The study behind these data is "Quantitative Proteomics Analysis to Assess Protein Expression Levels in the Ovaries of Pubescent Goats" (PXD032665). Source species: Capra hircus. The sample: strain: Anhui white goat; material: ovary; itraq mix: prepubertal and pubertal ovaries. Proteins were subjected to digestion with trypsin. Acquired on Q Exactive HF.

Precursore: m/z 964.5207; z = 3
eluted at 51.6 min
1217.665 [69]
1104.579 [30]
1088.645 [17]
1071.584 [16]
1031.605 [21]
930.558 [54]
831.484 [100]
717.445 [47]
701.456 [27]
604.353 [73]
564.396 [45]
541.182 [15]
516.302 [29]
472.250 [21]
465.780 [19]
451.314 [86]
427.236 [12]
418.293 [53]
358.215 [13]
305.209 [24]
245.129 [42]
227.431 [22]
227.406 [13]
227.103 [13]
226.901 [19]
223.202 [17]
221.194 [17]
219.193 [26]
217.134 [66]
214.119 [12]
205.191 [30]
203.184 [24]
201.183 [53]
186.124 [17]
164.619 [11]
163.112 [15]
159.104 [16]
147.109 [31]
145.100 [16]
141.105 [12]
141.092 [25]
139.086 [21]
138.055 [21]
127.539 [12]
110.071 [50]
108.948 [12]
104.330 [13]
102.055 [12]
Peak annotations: 451.314 y1+ +K(itraq8) | 564.396 y2+ +I | 701.456 y3+ +H | 1104.579 y6+ +NC(cam)E | 418.293 b1+ +(itraq8)-L | 604.353 b3+ +GE | 717.445 b4+ +I | 831.484 b5+ +N | 930.558 b6+ +V | 1031.605 b7+ +T | 1088.645 b8+ +G | 1217.665 b9+ +E | 1071.584 b8-NH3+ | 186.124 internal NV-CO | 214.119 internal NV | 217.134 internal PF-CO | 227.103 internal EP | 245.129 internal PF | 472.250 internal PFLN | 541.182 internal NC(cam)EH | 102.055 imm E | 110.071 imm H | 305.209 cleaved tag
Potential peptides:
* (itraq8)-LGEINVTGEPFLNVNC(cam)EHIK(itraq8) (very high)
Mods: an iTRAQ 8-plex tag on the N-terminus, carbamidomethylation on C16 and an iTRAQ 8-plex tag on K20
Formula: C114[13C]14H207N33[15N]2O38S
Share of listed intensity explained: 65%
Cleavages seen: 12 of 19
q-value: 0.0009
Protein: DNA replication licensing factor MCM4 (MCM4, A0A452F3J6)
Residues: 185-204